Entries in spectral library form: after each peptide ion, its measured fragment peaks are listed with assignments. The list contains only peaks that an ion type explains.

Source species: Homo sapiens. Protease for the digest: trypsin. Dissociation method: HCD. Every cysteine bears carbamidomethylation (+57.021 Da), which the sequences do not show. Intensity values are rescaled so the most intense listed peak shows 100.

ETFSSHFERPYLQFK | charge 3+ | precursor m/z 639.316
<pre>
101.072(8) imm. Q
102.056(12) a1
110.072(19) imm. H
120.081(100) imm. F
129.103(33) y1-H2O
130.087(20) y1-NH3
136.076(8) imm. Y
147.113(33) y1
203.103(23) a2
213.087(23) b2-H2O
225.099(6) int. SH
231.096(14) b2
294.181(28) y2
360.154(7) b3-H2O
404.228(5) y3-H2O
405.216(5) y3-NH3
422.240(5) y3
433.217(5) int. FER
513.596(11) y12+++
540.797(7) y8++
552.248(9) b9-H2O++
562.619(21) y13+++
596.306(9) y14+++
614.331(21) y9++
633.314(80) precursor-H2O+++
682.309(9) b11-H2O++
682.860(32) y10++
726.377(30) y11++
738.852(11) b12-H2O++
760.882(5) y12-H2O++
769.892(60) y12++
795.441(11) y6
802.881(20) b13-H2O++
811.881(5) b13++
812.387(5) b13++ iso1
834.911(9) y13-NH3++
843.427(53) y13++
876.420(5) b14-H2O++
893.948(7) y14++
1227.648(8) y9
</pre>
Estimated confidence: high

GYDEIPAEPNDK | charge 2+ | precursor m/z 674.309
<pre>
136.076(9) imm. Y
193.097(17) a2
212.105(2) int. PN
221.092(13) b2
245.077(32) int. DE
262.142(2) y2
279.097(4) int. YD
298.139(6) int. PAE
336.120(21) b3
358.161(7) int. DEI
437.165(7) a4
447.151(3) b4-H2O
465.163(20) b4
473.237(44) y4
550.251(7) a5
578.248(4) b5
584.268(3) y5-H2O
602.278(5) y5
624.263(8) int. PAEPND
752.356(3) y7-H2O
753.346(4) y7-NH3
770.368(100) y7
883.457(8) y8
</pre>
Estimated confidence: high